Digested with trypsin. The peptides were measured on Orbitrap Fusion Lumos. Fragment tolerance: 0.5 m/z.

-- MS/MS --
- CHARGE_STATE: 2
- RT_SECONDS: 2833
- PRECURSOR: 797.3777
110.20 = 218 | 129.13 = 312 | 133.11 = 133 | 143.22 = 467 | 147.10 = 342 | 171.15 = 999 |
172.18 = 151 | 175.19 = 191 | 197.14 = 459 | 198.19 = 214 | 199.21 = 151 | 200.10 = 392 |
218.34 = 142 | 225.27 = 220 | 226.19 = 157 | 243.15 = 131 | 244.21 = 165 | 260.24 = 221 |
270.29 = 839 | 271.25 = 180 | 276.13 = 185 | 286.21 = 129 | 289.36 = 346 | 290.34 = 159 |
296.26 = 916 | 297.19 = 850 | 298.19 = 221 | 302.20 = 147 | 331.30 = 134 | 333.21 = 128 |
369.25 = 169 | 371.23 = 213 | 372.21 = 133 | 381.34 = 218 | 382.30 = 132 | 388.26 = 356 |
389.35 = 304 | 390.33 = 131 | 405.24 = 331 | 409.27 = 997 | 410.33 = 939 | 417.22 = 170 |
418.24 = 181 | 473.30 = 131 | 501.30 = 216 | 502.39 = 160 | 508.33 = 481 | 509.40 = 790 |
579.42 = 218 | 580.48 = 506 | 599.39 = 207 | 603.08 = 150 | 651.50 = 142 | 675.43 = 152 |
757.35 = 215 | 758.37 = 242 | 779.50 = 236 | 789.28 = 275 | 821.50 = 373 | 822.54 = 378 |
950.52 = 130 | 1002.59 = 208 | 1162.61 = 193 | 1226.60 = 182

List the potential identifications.
1) AVVVC[+57.0215]DEPSTM[+15.9949]ELK - 0.99

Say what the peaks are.
y1-H2O	129.13
a2	143.22
y1	147.10
b2	171.15
y2-NH3	243.15
y2	260.24
b3	270.29
b4	369.25
y3-H2O	371.23
a5	501.30
y7	821.50
y8	950.52

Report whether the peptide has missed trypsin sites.
None were missed.

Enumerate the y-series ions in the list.
y1, y2, y7 and y8.